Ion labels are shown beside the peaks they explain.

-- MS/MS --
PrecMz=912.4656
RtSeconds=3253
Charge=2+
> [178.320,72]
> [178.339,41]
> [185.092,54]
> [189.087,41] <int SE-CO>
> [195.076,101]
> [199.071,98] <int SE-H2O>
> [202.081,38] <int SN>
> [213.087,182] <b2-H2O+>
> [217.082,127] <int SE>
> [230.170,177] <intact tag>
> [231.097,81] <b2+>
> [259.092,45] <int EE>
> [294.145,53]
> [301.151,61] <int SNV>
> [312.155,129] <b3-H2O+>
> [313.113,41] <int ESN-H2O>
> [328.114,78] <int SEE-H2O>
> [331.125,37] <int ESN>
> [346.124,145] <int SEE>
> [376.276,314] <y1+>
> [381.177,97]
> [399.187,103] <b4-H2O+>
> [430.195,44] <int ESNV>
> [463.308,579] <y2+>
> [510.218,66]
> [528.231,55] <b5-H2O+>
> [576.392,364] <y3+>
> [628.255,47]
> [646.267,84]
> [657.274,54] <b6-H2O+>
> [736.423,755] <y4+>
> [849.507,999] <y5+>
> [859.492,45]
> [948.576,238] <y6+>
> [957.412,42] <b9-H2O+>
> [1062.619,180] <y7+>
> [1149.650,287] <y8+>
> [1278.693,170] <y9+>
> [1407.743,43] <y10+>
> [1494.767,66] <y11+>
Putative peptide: ETVSEESNVLC(+57.02)LSK(+229.16)
Estimated confidence: 99%
Modified residues: carbamidomethylation on C11 and a TMT 6/10/11-plex tag on K14 | Molecular formula: C73[13C]4H131N18[15N]O29S | Explained intensity: 89% | Organism: Homo sapiens | Measured neutral mass: 1822.917 Da

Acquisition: The sample originates from Homo sapiens. Experimental condition: material: cultured cells. Proteolysis: trypsin. Peptides were fragmented with HCD and the spectra were recorded on Orbitrap Fusion Lumos.